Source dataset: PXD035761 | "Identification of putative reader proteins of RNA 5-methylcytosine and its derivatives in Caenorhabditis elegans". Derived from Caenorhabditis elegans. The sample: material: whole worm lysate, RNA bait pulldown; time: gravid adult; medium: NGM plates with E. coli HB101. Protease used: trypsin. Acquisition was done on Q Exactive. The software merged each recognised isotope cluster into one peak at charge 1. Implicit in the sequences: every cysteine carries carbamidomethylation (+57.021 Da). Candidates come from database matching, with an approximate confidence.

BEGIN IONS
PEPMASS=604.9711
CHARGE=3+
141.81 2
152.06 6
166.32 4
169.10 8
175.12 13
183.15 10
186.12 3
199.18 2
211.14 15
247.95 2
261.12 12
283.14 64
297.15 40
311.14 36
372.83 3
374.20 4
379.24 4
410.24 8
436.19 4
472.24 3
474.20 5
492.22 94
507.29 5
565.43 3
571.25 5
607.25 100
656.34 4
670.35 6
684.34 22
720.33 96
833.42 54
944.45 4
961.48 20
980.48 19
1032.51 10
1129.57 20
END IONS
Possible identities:
1. YFYPLPAQIIDGMER (0.99)
Modifications: none
Formula: C85H125N19O23S
Precursor error: -0.1 ppm
Intensity explained: 95%
Protein match: Thioredoxin domain-containing protein (txdc-12.2, Q9N5S7)
Residues: 137-151
Taxon: Caenorhabditis elegans
Precursor neutral mass: 1811.891 Da
Order not fixed by the main ion series: Y1-F2, G12-E14
Annotation:
607.25  y5
720.33  y6
492.22  y4
283.14  a2
833.42  y7
297.15  internal-PAQ
311.14  b2
684.34  b5
1129.57  y10
961.48  y8
980.48  b8
211.14  internal-PL
175.12  y1
261.12  internal-YP
183.15  internal-PL-CO
1032.51  y9
410.24  internal-LPAQ
169.10  internal-PA
670.35  y12^2
507.29  internal-PLPAQ
571.25  b4
474.20  b3
656.34  a5
374.20  internal-YPL
944.45  y8-NH3
472.24  y8-H2O^2